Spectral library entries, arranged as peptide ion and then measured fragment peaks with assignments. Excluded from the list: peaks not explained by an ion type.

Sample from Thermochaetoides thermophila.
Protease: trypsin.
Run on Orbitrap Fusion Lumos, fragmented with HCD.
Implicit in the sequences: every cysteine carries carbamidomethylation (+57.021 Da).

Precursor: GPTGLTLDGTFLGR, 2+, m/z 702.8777
181.097[19] internal-PT-H2O
199.108[28] internal-PT
215.139[25] internal-LT
228.134[25] a3
232.140[68] y2
238.119[73] b3-H2O
254.150[32] internal-TGL-H2O
256.129[139] b3
272.160[30] internal-TGL
295.140[76] b4-H2O
313.151[90] b4
328.199[16] y3-NH3
345.224[36] y3
398.240[254] a5
408.224[91] b5-H2O
426.235[84] b5
492.294[56] y4
499.287[24] a6
509.271[72] b6-H2O
527.283[38] b6
593.340[35] y5
612.370[15] a7
616.835[34] y12-H2O++
622.357[35] b7-H2O
640.367[27] b7
650.362[449] y6
665.362[19] y13-H2O++
674.367[48] y13++
693.872[82] precursor-H2O++
747.383[19] y7-H2O
765.389[443] y7
878.473[430] y8
961.508[53] y9-H2O
979.520[999] y9
1092.604[195] y10
1131.614[40] y11-H2O
1149.625[443] y11
1232.664[49] y12-H2O
1250.672[242] y12
Posterior probability: 99%

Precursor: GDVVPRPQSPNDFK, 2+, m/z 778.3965
212.103[205] internal-PN
244.128[114] a3
272.124[758] b3
294.181[735] y2
593.304[280] y10++
642.839[159] y11++
692.373[488] y12++
936.490[218] b9
1147.592[143] b11
1185.600[854] y10
1262.612[999] b12
1284.675[117] y11
Posterior probability: 99%

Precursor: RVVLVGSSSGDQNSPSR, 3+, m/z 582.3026
199.144[92] internal-VV
244.092[57] internal-DQ
260.087[71] internal-SGD
262.151[119] y2
284.202[127] b5++
301.114[120] internal-GDQ
312.228[60] internal-VVL
312.713[129] b6++
335.666[118] y6-H2O++
342.177[79] y3-NH3
347.120[86] internal-SSGD
355.245[194] b3
356.228[54] b7++
359.204[829] y3
390.740[65] b8-H2O++
440.334[62] a4
446.235[760] y4
468.329[953] b4
539.403[190] a5
542.266[69] y5-H2O
543.251[110] y5-NH3
560.279[793] y5
567.398[999] b5
596.428[62] a6
624.419[797] b6
670.326[55] y6-H2O
671.312[330] y6-NH3
683.455[106] a7
688.337[451] y6
693.441[294] b7-H2O
711.451[562] b7
770.487[123] a8
780.473[308] b8-H2O
786.338[96] y7-NH3
798.483[357] b8
803.364[363] y7
843.360[186] y8-NH3
857.521[111] a9
860.386[878] y8
867.501[72] b9-H2O
885.514[260] b9
929.411[85] y9-H2O
942.536[145] b10
947.418[521] y9
1034.450[188] y10
1057.562[240] b11
1178.504[176] y12
Posterior probability: 99%

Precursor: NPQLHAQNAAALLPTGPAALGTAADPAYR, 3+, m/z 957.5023
181.097[25] internal-PT-H2O
199.107[43] internal-PT
226.118[94] internal-PQ
240.134[65] internal-PAA
297.155[59] internal-GPAA
339.202[36] internal-PQL
424.221[62] internal-PTGPA
452.224[43] b8++
479.230[68] b9-NH3++
487.743[265] b9++
495.256[137] internal-PTGPAA
506.272[999] y4
514.750[82] b10-NH3++
523.262[327] b10++
550.268[133] b11-NH3++
558.780[477] b11++
590.305[41] b5
606.810[38] b12-NH3++
615.321[57] b12++
661.340[64] b6
692.337[61] y6
763.376[77] y7
764.890[170] y16++
789.399[75] b7
821.430[50] y17++
864.419[79] y8
903.445[80] b8
921.441[365] y9
974.478[79] b9
1034.525[187] y10
1045.517[112] b10
1105.562[86] y11
1116.553[367] b11
1201.641[39] a12
1229.639[286] b12
1273.652[240] y13
1325.698[45] b13-NH3
1330.673[101] y14
1342.721[491] b13
1431.721[69] y15
1510.763[75] y16-H2O
1528.773[809] y16
Posterior probability: 99%

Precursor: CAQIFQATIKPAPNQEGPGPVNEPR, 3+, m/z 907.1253
200.103[69] internal-AQ
204.080[211] a2
232.075[230] b2
242.186[49] internal-IK
272.172[295] y2
276.134[171] internal-FQ
283.140[80] internal-APN
301.150[43] internal-QAT
343.107[72] b3-NH3
347.170[59] internal-FQA
360.134[999] b3
389.219[42] internal-QIF
433.230[38] y8++
445.223[105] a4
448.220[56] internal-FQAT
456.190[39] b4-NH3
469.204[51] internal-PNQE
473.218[189] b4
515.258[62] y4
695.841[111] y13++
711.378[79] y6
748.348[42] b6
768.402[64] y7
779.885[119] y15++
843.933[168] y16++
844.433[200] y16++ M+1
865.455[210] y8
922.475[423] y9
950.999[50] y18++
951.500[90] y18++ M+1
986.519[73] y19++
1033.523[47] b9
1042.034[110] y20-NH3++
1050.551[114] y20++
1051.522[133] y10
1124.081[238] y21++
1124.584[404] y21++ M+1
1180.619[111] y22++
1293.621[42] y12
1390.672[255] y13
1461.704[37] y14
1541.727[68] y15-NH3
1558.764[901] y15
1686.857[125] y16
Posterior probability: 99%